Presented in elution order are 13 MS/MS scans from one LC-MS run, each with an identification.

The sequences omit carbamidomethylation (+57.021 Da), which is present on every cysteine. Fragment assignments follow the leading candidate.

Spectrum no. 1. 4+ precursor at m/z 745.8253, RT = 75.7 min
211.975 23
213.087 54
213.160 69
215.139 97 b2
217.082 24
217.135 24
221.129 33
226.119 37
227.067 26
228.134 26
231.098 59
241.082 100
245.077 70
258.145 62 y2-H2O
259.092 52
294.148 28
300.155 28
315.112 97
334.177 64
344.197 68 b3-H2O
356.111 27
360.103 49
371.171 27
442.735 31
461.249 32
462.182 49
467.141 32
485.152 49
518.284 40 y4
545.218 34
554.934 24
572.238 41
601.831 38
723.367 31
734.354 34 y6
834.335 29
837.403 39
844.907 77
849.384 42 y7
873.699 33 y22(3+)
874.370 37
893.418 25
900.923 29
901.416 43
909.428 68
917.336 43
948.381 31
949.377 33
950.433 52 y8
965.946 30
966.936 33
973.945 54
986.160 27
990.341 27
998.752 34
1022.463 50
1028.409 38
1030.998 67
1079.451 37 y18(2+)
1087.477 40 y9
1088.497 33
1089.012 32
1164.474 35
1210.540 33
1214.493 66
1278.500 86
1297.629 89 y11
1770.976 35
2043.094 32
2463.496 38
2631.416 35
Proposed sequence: ITFPGCFTNTCCSHPLHTDSELEEK (fairly high)
Calculated monoisotopic mass: 2979.2837 Da
Cleavages seen: 9 of 24
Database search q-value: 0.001
Protein match: isopentenyl-diphosphate Delta-isomerase (idi1, A0A8P4G3Q9)
Protein positions: 175-199
Organism: Dicentrarchus labrax

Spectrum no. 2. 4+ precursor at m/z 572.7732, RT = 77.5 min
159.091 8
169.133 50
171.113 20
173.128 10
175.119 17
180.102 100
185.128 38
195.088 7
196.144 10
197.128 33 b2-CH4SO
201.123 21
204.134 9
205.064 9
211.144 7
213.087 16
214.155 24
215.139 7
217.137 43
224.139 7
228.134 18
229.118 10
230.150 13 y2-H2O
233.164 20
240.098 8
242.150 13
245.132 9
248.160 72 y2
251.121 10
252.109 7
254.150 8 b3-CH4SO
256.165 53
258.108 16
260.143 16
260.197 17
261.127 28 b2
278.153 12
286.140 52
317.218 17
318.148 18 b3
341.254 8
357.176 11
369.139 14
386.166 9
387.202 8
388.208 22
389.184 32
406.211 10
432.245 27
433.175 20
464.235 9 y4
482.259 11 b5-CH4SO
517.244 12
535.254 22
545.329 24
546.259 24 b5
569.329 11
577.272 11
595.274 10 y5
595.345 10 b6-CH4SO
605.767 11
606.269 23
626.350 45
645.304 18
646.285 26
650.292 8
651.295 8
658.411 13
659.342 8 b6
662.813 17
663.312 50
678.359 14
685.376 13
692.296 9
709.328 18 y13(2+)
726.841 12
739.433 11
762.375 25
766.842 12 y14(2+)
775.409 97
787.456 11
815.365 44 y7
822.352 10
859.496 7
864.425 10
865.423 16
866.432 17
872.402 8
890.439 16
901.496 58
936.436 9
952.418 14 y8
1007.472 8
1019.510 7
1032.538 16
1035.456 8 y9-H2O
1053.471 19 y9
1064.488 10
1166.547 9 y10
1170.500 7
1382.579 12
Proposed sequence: IM[+15.9949]GLDLPDGGHLTHGYMTDTK (high)
Calculated monoisotopic mass: 2287.0613 Da
Cleavages seen: 13 of 20
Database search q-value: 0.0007
Protein match: glycine hydroxymethyltransferase (LOC127377667, A0A8C4H5R4)
Protein positions: 191-211
Organism: Dicentrarchus labrax

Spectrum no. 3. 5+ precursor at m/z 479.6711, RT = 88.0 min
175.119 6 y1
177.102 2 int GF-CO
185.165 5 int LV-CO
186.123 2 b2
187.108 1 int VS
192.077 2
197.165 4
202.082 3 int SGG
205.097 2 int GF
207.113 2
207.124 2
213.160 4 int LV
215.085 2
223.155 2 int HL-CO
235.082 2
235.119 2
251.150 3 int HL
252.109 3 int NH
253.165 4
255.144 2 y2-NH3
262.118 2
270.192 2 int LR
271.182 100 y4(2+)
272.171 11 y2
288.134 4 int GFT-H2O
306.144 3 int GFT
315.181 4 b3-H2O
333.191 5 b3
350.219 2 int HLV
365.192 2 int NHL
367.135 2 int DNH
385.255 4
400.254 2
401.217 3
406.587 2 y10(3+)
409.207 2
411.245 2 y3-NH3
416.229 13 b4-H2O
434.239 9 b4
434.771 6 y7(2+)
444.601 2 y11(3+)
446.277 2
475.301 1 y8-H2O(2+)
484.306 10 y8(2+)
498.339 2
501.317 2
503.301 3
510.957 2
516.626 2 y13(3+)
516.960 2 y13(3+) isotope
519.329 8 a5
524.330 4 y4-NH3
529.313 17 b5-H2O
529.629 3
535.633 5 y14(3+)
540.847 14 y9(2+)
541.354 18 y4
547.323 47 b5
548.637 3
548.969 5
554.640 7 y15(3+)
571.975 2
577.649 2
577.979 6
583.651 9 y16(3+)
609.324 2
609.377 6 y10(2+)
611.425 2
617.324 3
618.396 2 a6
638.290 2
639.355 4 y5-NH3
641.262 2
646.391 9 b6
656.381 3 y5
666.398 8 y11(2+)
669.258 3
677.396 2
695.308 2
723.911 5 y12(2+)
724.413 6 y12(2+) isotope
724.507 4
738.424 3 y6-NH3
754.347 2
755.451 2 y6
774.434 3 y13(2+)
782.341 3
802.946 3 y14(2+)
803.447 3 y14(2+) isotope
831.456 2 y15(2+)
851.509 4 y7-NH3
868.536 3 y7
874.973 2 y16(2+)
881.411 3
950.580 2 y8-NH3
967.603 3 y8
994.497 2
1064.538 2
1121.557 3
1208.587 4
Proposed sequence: KGFTLVSGGTDNHLVLVDLRPR (high)
Calculated monoisotopic mass: 2393.3179 Da
Cleavages seen: 19 of 21
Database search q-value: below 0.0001
Protein match: glycine hydroxymethyltransferase (LOC127377667, A0A8C4H5R4)
Protein positions: 397-418
Organism: Dicentrarchus labrax

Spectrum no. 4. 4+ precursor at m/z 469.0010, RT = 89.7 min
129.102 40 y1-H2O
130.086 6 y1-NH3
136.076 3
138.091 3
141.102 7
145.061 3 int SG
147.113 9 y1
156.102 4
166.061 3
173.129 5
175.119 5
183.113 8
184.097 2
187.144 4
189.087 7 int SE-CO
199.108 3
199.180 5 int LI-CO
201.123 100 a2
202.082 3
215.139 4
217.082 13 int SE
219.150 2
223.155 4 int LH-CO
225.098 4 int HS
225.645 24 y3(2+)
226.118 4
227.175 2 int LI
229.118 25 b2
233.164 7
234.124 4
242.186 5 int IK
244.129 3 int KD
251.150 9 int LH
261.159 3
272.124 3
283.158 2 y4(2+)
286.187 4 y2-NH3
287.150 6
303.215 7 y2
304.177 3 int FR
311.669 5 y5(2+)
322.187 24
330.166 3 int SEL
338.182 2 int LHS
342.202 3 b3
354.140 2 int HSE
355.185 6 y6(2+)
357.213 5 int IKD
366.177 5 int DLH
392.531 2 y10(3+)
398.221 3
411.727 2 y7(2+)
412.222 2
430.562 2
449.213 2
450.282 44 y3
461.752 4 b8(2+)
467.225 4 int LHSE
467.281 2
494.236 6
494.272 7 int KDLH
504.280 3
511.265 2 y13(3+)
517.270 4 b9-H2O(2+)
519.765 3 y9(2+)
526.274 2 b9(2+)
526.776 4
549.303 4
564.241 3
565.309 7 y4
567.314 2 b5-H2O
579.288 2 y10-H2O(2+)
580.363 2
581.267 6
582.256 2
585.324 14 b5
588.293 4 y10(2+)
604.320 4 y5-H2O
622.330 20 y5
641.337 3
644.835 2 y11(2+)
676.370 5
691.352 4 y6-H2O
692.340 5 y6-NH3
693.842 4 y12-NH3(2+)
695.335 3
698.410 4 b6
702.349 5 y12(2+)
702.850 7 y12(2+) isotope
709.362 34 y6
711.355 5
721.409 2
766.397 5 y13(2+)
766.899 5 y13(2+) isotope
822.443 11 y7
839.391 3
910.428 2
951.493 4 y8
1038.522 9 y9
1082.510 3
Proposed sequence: DLIKDLHSELSGDFRK (high)
Calculated monoisotopic mass: 1871.9741 Da
Cleavages seen: 14 of 15
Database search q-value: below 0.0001
Protein match: Annexin (anxa11a, A0A8C4GN54)
Protein positions: 314-329
Organism: Dicentrarchus labrax

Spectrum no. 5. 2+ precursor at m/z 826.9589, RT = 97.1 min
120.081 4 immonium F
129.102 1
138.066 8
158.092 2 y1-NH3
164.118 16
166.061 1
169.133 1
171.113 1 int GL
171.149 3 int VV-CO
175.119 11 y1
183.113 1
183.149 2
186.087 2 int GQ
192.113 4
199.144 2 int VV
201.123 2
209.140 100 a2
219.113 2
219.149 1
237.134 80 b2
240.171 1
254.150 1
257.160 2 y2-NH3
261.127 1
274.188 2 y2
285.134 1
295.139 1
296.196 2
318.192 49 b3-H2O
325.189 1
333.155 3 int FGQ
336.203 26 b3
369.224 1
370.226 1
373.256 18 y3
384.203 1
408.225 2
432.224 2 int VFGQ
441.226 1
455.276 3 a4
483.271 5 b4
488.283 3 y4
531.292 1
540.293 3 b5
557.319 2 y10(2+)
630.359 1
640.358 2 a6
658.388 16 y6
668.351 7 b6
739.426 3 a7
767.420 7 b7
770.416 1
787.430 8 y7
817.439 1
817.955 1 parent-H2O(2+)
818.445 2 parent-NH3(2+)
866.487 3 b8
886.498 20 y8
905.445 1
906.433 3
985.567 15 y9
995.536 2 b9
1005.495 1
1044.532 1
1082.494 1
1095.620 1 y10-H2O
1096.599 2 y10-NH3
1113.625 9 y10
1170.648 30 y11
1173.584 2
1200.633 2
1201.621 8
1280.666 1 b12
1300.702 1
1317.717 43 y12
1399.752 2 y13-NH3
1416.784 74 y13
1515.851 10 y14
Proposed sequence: HVVFGQVVEGLDVVR (high)
Calculated monoisotopic mass: 1651.9046 Da
Cleavages seen: 13 of 14
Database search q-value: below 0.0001
Protein match: Peptidyl-prolyl cis-trans isomerase (ppiaa, A0A8P4GLS2)
Protein positions: 126-140
Organism: Dicentrarchus labrax

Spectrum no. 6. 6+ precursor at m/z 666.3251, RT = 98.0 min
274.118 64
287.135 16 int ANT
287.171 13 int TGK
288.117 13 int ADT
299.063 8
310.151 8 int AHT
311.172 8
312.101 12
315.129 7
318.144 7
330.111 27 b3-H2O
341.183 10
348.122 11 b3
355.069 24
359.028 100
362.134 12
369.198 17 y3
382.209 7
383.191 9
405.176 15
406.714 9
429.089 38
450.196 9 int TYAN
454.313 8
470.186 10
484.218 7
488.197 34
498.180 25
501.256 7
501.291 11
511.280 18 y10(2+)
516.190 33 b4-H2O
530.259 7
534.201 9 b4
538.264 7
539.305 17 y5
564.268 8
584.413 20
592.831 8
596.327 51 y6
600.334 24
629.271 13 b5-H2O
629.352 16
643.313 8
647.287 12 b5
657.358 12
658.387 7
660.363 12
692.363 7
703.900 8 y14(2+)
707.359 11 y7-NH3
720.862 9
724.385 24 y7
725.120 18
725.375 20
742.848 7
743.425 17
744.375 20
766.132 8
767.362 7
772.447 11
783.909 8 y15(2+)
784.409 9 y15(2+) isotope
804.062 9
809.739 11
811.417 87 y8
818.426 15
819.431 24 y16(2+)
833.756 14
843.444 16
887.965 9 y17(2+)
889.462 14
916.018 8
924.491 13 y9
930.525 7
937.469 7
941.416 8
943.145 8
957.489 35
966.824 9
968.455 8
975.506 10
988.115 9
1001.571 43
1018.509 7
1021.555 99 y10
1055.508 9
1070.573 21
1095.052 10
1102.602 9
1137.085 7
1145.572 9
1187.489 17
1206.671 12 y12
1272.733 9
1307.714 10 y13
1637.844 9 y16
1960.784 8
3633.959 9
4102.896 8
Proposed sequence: EMSWIADTYANTIAHTDINAHACVTGKPISQGGIHGR (fairly high)
Calculated monoisotopic mass: 3991.9058 Da
Cleavages seen: 16 of 36
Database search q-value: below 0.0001
Protein match: glutamate dehydrogenase [NAD(P)(+)] (glud1b, A0A8C4IDJ8)
Protein positions: 216-252
Organism: Dicentrarchus labrax
Probably co-isolated: FLINVDGHFLR [z=2] - 629.352 = y5, 744.375 = y6, 843.444 = y7, 957.489 = y8, 1070.573 = y9

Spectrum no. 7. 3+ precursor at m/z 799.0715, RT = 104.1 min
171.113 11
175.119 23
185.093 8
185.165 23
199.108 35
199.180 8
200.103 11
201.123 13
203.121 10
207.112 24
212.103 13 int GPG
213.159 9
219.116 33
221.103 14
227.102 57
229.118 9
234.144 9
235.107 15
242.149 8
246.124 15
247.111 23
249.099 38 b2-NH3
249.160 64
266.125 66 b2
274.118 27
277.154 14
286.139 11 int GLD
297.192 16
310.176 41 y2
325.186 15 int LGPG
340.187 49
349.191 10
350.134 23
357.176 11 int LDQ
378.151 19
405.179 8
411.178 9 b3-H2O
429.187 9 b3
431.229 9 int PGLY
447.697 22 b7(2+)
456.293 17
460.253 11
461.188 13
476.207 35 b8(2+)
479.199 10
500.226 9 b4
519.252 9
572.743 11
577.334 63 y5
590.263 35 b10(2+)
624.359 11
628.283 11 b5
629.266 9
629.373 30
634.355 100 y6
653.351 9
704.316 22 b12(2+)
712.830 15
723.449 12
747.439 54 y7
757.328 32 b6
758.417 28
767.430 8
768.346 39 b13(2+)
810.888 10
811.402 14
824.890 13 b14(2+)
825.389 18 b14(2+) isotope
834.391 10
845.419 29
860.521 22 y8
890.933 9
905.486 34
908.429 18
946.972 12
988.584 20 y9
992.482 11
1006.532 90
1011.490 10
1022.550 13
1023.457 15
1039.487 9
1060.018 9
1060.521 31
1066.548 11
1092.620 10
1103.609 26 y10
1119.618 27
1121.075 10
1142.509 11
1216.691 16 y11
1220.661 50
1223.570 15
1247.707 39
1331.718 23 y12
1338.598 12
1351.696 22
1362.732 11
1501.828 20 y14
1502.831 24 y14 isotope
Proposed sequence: HQYAQEHGLDLDQLLGPGLYK (high)
Calculated monoisotopic mass: 2394.1968 Da
Cleavages seen: 16 of 20
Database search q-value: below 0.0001
Protein match: Phosphomevalonate kinase (pmvk, A0A8P4K7H6)
Protein positions: 49-69
Organism: Dicentrarchus labrax

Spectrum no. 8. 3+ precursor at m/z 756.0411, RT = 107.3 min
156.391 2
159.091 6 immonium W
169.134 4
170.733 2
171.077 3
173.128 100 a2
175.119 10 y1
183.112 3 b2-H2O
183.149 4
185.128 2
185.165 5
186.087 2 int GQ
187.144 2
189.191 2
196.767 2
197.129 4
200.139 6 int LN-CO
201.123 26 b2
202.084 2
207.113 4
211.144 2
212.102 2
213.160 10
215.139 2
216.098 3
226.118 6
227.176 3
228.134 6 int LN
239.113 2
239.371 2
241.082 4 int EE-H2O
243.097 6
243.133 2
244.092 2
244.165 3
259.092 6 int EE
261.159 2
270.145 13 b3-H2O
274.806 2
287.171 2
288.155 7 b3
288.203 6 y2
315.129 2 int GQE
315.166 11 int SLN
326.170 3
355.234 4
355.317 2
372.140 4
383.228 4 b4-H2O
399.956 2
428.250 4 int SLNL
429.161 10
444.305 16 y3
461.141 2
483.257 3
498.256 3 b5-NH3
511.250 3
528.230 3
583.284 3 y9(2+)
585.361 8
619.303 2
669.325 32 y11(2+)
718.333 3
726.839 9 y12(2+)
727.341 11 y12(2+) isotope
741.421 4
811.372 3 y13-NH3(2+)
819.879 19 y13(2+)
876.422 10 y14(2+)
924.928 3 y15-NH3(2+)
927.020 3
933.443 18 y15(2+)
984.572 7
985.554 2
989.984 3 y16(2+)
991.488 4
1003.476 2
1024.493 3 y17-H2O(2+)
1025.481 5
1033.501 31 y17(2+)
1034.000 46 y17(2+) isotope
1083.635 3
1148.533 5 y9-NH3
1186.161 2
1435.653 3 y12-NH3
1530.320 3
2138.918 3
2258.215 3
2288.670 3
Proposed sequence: TVSLNLWDTAGQEEYDRLR (high)
Calculated monoisotopic mass: 2265.1026 Da
Cleavages seen: 11 of 18
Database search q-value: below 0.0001
Protein match: Rho-related GTP-binding protein RhoG (rhogd, A0A8P4FZP8)
Protein positions: 50-68
Organism: Dicentrarchus labrax

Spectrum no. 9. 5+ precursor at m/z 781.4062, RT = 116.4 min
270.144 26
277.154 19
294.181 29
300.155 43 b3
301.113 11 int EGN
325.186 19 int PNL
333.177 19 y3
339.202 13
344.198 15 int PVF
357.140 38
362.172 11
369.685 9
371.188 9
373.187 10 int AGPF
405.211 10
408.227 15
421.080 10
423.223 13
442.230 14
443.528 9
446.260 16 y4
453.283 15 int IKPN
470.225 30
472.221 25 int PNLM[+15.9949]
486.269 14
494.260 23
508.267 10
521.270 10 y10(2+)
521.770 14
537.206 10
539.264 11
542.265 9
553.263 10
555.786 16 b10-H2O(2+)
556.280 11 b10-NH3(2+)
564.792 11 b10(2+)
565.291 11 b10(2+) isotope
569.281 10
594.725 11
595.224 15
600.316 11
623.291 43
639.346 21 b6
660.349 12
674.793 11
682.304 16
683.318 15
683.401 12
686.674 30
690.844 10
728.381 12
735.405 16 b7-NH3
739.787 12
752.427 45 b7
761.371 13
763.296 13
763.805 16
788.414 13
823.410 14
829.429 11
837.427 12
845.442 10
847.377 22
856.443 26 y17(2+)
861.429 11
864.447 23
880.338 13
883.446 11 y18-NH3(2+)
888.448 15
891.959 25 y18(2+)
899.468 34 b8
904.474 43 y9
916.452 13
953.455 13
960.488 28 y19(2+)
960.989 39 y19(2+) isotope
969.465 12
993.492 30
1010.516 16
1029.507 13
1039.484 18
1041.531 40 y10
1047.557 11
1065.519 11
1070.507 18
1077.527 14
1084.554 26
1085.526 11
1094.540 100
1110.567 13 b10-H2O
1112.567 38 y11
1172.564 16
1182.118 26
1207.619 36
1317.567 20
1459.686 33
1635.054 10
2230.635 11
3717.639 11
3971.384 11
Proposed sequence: DAIKPNLM[+15.9949]QTLEGNPVFVHAGPFANIAHGNSSILADK (fairly high)
Calculated monoisotopic mass: 3901.9785 Da
Cleavages seen: 13 of 36
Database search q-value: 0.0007

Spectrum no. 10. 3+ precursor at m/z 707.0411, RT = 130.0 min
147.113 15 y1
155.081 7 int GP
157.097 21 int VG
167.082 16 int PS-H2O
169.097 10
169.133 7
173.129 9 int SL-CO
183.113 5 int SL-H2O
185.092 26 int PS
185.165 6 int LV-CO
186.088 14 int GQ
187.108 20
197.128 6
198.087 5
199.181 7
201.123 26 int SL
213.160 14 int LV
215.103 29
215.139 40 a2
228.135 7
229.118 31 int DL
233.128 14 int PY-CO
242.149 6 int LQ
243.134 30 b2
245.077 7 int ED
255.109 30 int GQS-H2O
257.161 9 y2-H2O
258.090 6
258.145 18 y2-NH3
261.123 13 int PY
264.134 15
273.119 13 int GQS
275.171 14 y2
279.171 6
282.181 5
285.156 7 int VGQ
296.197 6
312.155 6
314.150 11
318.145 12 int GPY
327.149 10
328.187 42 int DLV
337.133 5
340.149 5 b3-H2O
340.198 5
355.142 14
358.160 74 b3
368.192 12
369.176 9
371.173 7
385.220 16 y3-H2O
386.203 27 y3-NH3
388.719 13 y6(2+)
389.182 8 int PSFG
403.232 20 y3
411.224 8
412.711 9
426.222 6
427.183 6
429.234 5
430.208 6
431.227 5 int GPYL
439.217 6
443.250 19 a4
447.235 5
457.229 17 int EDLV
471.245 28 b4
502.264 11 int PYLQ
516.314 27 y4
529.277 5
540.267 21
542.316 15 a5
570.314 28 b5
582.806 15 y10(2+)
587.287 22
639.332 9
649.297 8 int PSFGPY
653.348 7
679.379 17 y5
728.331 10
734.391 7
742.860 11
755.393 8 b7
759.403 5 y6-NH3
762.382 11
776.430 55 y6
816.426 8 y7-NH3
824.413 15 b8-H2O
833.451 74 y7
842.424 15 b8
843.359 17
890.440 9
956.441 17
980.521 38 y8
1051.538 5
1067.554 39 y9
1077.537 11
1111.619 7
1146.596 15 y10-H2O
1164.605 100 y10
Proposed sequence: LEDLVGQSLPSFGPYLQQK (high)
Calculated monoisotopic mass: 2118.0997 Da
Cleavages seen: 16 of 18
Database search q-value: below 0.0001
Protein match: Dihydropyrimidine dehydrogenase [NADP(+)] (dpydb, A0A8C4DAH5)
Protein positions: 864-882
Organism: Dicentrarchus labrax

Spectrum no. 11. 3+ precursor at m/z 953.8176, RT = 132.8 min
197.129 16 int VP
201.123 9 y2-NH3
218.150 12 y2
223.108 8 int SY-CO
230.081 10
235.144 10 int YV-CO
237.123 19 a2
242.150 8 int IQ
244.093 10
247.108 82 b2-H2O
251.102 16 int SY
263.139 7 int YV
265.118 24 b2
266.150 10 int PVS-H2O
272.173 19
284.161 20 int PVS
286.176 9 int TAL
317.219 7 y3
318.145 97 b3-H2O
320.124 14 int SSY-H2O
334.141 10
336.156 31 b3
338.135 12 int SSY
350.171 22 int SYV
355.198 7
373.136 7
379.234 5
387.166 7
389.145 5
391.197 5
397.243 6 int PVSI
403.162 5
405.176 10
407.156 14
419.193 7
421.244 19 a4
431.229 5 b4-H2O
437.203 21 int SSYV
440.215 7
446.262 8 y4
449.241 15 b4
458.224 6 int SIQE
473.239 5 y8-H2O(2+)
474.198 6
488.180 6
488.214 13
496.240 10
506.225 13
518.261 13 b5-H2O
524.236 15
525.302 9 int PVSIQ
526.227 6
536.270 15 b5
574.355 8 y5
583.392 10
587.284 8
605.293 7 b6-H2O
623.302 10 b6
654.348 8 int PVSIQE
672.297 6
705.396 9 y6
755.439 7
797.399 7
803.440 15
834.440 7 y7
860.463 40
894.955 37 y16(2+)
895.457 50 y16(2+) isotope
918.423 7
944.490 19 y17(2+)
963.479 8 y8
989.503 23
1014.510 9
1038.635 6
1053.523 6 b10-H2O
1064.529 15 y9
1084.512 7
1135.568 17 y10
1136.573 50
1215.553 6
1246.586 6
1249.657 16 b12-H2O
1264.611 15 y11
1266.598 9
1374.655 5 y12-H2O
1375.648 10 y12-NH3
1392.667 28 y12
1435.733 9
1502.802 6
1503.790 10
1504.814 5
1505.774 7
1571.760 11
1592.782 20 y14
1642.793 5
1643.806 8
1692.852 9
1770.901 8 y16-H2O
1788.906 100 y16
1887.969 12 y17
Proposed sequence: YTALSSSYVVPVSIQEATEEMKEVAK (high)
Calculated monoisotopic mass: 2858.4259 Da
Cleavages seen: 19 of 25
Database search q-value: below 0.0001
Protein match: Bifunctional glutamate/proline--tRNA ligase (eprs1, A0A8C4NRT5)
Protein positions: 512-537
Organism: Dicentrarchus labrax
Probably co-isolated: VAGDEWLFEGPGTYIPR [z=2] - 272.173 = y2, 803.440 = y7, 860.463 = y8, 989.503 = y9, 1136.573 = y10, 1435.733 = y12

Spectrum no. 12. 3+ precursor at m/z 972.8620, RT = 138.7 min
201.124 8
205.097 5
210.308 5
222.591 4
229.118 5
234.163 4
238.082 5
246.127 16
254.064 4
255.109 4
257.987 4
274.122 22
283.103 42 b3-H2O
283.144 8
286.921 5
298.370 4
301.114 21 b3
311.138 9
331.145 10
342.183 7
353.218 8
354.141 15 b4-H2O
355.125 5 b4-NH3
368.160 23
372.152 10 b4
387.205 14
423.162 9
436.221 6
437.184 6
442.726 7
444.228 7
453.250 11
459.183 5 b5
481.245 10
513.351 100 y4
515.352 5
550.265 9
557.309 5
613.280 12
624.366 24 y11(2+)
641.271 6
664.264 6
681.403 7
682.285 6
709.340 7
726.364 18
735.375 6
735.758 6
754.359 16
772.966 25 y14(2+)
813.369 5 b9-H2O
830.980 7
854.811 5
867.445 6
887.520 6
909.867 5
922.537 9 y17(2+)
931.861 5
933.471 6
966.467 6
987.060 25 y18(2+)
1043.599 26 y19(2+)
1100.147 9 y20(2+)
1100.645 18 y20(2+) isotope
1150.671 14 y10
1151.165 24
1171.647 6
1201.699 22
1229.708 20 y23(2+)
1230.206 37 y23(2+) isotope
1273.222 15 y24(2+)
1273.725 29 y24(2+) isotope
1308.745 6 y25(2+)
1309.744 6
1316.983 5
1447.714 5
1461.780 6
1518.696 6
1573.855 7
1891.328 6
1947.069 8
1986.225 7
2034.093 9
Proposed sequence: EGNASGTTLLEALDAILPPARPTDKPLR (fairly high)
Calculated monoisotopic mass: 2915.5716 Da
Cleavages seen: 11 of 27
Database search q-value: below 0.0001

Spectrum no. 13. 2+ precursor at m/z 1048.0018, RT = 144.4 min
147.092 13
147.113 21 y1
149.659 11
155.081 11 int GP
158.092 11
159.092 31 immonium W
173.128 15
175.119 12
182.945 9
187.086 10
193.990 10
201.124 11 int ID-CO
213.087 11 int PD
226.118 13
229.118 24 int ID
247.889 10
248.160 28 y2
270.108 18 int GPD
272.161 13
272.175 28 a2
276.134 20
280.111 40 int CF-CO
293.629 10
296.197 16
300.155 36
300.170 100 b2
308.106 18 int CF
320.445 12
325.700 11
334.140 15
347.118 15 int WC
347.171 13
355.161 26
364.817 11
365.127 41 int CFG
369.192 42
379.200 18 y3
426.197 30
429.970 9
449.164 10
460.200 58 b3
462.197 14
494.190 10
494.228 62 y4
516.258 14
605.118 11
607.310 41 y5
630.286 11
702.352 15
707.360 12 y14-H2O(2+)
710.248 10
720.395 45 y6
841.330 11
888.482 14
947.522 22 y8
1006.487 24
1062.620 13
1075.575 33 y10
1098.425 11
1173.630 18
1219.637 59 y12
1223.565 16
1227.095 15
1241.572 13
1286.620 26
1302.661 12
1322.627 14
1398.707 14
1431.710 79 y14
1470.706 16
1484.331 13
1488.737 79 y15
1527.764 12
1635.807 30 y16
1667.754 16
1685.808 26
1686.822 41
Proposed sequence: IWCFGPDGSGANLLIDMTK (high)
Calculated monoisotopic mass: 2093.9914 Da
Cleavages seen: 13 of 18
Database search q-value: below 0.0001
Protein match: Eukaryotic translation elongation factor 2b (LOC127362013, A0A8C4NWY4)
Protein positions: 654-672
Organism: Dicentrarchus labrax

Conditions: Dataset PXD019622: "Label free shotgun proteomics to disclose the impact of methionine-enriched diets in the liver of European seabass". Organism: Dicentrarchus labrax. Liver protein extracted in urea/thiourea/CHAPS, 2-D cleanup, SP3 preparation, Trypsin/LysC digestion; nanoLC on 50 cm C18 EASY-Spray column coupled to Q Exactive, positive DDA top-10 HCD; TOP3 precursor-intensity label-free quantification. Sample conditions: material: liver; time: 85 days of feeding. Proteolysis: trypsin. Run on Q Exactive.